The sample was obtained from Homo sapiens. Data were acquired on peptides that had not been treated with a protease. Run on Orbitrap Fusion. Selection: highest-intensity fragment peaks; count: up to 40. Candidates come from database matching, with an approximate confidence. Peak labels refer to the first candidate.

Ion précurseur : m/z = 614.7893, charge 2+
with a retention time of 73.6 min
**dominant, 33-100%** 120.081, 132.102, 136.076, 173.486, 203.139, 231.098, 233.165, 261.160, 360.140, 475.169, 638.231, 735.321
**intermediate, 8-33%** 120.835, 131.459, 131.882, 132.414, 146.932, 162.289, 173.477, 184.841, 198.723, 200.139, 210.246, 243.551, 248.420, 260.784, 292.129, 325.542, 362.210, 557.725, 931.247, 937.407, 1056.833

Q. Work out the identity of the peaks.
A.
* 132.10 = y_1 +L
* 203.14 = y_2 +A
* 261.16 = b_2 +FI
* 362.21 = b_3 +T
* 735.32 = b_6 +EED
* 233.17 = a_2
* 231.10 = internal-TE
* 292.13 = internal-YQ
* 360.14 = internal-TEE
* 475.17 = internal-TEED
* 120.08 = immonium F
* 136.08 = immonium Y

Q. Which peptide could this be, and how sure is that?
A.
#1 FITEEDYQAL - secure

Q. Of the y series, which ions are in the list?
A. y1 and y2.

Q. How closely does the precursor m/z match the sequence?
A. Theoretical m/z 614.7902; mass error -1.5 ppm.